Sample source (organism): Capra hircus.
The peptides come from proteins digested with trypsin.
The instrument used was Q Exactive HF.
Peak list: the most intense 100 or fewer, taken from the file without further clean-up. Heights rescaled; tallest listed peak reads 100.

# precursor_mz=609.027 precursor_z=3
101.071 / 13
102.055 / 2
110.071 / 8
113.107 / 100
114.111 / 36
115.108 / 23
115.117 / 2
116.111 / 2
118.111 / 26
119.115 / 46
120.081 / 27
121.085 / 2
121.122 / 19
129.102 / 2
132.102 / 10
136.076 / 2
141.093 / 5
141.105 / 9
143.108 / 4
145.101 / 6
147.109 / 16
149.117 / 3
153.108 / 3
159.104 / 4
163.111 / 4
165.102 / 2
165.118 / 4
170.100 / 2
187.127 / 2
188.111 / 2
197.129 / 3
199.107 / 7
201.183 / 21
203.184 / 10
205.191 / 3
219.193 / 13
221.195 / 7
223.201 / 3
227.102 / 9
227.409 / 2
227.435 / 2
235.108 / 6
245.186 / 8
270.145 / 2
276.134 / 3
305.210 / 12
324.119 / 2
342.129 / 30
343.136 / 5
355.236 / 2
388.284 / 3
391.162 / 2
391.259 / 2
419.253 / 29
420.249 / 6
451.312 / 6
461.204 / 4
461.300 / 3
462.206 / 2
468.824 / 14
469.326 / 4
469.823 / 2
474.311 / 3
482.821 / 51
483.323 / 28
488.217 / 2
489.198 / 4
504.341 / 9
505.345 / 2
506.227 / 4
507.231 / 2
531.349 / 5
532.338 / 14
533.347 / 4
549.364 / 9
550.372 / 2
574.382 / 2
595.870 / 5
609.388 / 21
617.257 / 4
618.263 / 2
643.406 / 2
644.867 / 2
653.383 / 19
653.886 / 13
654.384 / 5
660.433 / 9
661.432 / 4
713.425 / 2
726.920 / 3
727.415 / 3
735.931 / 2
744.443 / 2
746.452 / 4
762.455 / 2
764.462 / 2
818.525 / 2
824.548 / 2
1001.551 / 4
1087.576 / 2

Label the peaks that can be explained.
132.102 is y1; 245.186 is y2; 419.253 is b1; 532.338 is b2; 482.821 is b3^2+; 531.349 is b4^2+; 595.870 is b5^2+; 653.383 is b6^2+; 726.920 is b7^2+; 355.236 is y3-H2O; 474.311 is b3-NH3^2+; 644.867 is b6-NH3^2+; 391.259 is a1; 504.341 is a2; 324.119 is internal PED-H2O; 342.129 is internal PED; 391.162 is internal DFQ; 489.198 is internal PEDF; 617.257 is internal PEDFQ; 101.071 is immonium Q; 102.055 is immonium E; 305.210 is tag ion; 113.107 is reporter ion; 114.111 is reporter ion; 115.108 is reporter ion; 115.117 is reporter ion; 116.111 is reporter ion; 118.111 is reporter ion; 119.115 is reporter ion; 121.122 is reporter ion; 343.136 is internal PED M+1; 483.323 is b3^2+ M+1; 505.345 is a2 M+1; 618.263 is internal PEDFQ M+1; 653.886 is b6^2+ M+1; 654.384 is b6^2+ M+2; 727.415 is b7^2+ M+1

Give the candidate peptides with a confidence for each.
(+304.21)-NLK(+304.21)PEDFQLL [near certain, 99%]